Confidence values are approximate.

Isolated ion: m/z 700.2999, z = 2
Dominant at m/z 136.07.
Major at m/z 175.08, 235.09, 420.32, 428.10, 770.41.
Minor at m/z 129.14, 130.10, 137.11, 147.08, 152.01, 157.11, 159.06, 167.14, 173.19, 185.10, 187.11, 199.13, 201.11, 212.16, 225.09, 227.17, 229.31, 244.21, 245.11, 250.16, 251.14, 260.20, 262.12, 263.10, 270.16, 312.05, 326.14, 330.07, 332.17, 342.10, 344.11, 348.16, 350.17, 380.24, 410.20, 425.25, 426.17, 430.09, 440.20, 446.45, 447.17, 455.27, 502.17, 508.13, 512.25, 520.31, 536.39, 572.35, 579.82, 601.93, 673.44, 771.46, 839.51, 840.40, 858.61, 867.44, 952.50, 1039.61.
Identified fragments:
m/z 175.08: y1
m/z 425.25: y3
m/z 572.35: y4
m/z 673.44: y5
m/z 770.41: y6
m/z 263.10: b2
m/z 350.17: b3
m/z 157.11: y1-H2O
m/z 839.51: y7-H3PO4
m/z 420.32: y7-H3PO4^2
m/z 952.50: y8-H3PO4
m/z 1039.61: y9-H3PO4
m/z 520.31: y9-H3PO4^2
m/z 245.11: b2-H2O
m/z 332.17: b3-H2O
m/z 235.09: a2
m/z 136.07: imm. Y
m/z 771.46: y6 M+1
m/z 840.40: y7-H3PO4 M+1
Best hit: DFSLS[+79.9663]PTFSYR
ID confidence: 0.98
Modifications: phosphorylation on S5; Precursor mass error: -0.3 ppm; Share of listed intensity explained: 50%; Bond coverage: 7 of 10; Neutral mass: 1398.585 Da

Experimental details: Source species: Mus musculus. The data come from Orbitrap Fusion Lumos. Fragments were measured at unit resolution, so match them within 0.5 m/z.